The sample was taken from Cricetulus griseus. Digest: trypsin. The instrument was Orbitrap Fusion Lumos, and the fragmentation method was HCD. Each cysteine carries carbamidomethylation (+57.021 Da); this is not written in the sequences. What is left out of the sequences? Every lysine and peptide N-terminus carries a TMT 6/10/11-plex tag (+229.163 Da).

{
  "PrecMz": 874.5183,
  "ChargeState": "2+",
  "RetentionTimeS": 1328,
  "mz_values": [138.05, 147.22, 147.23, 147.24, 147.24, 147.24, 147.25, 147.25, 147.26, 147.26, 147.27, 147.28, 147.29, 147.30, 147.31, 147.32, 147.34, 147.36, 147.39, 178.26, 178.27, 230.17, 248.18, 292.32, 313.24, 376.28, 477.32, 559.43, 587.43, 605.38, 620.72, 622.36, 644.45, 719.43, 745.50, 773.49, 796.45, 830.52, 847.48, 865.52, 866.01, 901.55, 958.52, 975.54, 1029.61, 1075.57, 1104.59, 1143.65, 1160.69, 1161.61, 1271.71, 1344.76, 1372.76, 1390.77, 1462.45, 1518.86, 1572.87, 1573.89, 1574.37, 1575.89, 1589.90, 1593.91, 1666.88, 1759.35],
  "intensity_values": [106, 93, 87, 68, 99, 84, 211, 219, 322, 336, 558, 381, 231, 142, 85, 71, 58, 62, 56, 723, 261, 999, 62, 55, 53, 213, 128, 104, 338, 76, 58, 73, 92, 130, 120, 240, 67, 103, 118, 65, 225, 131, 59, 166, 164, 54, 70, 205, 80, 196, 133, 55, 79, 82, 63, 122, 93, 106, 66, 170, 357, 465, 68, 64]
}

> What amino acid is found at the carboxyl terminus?
Lysine (K).

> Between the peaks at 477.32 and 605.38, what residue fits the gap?
The step is 128.06; glutamine (Q) has residue mass 128.06 and matches it.

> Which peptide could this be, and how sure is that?
KGEGAQNQTK
Assignment confidence: high
Alternatives: n/a

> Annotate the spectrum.
230.17 is whole tag; 376.28 is y1; 477.32 is y2; 559.43 is a1; 587.43 is b1; 605.38 is y3; 644.45 is b2; 719.43 is y4; 745.50 is a3; 773.49 is b3; 830.52 is b4; 847.48 is y5; 865.52 is precursor-H2O^2+; 866.01 is precursor-NH3^2+; 901.55 is b5; 958.52 is y7-NH3; 975.54 is y7; 1029.61 is b6; 1104.59 is y8; 1143.65 is b7; 1161.61 is y9; 1271.71 is b8; 1344.76 is a9; 1372.76 is b9

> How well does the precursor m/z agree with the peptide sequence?
The expected m/z is 874.5171, making the error +1.4 ppm.